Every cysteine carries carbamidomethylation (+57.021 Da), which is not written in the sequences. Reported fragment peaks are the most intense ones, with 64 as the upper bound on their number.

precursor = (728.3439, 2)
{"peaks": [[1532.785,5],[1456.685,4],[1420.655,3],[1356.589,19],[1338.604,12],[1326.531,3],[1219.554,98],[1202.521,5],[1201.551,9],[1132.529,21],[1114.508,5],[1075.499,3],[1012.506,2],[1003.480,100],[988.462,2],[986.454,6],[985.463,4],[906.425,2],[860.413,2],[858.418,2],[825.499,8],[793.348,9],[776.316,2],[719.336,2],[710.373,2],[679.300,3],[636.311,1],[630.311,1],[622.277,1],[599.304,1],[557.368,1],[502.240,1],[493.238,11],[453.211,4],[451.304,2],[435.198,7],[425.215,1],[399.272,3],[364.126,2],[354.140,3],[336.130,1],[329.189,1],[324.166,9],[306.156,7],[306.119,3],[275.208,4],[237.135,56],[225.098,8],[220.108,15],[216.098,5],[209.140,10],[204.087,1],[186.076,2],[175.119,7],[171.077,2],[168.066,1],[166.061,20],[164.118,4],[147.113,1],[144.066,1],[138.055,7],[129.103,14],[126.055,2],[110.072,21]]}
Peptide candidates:
  VHSEPLNGEGSSSR	secure
Calculated mass: 1454.6750 Da
Bonds covered: 9 of 13
Neutral mass: 1454.673 Da
Order taken from the database: V1-H2, G10-S13
Labelled peaks: {"y10+": 1003.480, "y12+": 1219.554, "b2+": 237.135, "y11+": 1132.529, "imm. H": 110.072, "y13-H2O+": 1338.604, "y5+": 493.238, "a2+": 209.140, "y8+": 793.348, "b3+": 324.166, "y12-H2O+": 1201.551, "HS internal": 225.098, "b3-H2O+": 306.156, "y1+": 175.119, "b4-H2O+": 435.198, "y10-NH3+": 986.454, "y12-NH3+": 1202.521, "y11-H2O+": 1114.508, "b4+": 453.211, "y10-H2O+": 985.463, "HSE internal": 354.140, "y7+": 679.300, "y9+": 906.425, "prec-H2O++": 719.336, "y8-NH3+": 776.316, "HSE-H2O internal": 336.130, "y10++": 502.240, "a4+": 425.215, "y6+": 622.277}

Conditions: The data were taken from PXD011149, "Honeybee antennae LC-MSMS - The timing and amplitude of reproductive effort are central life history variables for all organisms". Sample source (organism): Apis mellifera. Proteins were subjected to digestion with trypsin. For these measurements the instrument was Q Exactive.